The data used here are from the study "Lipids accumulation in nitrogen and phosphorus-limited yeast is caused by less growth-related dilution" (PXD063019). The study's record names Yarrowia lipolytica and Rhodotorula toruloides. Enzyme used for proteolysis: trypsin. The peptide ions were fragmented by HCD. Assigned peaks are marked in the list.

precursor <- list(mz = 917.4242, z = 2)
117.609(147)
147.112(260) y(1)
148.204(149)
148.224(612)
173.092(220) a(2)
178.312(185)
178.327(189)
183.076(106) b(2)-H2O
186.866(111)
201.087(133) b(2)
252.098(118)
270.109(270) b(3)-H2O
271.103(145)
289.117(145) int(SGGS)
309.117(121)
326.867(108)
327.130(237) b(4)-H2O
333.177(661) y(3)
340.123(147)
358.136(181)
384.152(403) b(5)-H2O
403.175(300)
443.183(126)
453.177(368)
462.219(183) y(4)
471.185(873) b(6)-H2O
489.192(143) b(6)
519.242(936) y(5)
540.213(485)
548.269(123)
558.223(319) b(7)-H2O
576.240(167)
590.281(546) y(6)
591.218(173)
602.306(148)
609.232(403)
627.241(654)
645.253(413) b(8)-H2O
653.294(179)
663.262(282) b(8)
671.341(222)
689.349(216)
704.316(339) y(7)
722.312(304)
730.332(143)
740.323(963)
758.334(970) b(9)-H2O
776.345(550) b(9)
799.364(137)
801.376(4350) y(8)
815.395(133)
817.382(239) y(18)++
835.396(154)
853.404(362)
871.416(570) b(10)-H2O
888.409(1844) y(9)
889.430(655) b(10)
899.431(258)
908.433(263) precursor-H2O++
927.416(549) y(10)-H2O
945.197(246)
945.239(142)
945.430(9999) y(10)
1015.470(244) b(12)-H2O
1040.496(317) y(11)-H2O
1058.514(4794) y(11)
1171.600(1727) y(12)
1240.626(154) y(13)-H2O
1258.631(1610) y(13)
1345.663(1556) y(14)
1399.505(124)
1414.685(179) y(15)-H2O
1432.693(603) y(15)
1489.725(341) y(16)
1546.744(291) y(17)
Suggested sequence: EASGGSSSLIGSPNAGEGEK (confidence 99%)
Mass error: -2.7 ppm | Cleavages seen: 17 of 19 | Precursor neutral mass: 1832.834 Da | Order not shown by the fragments: E1-A2, G18-E19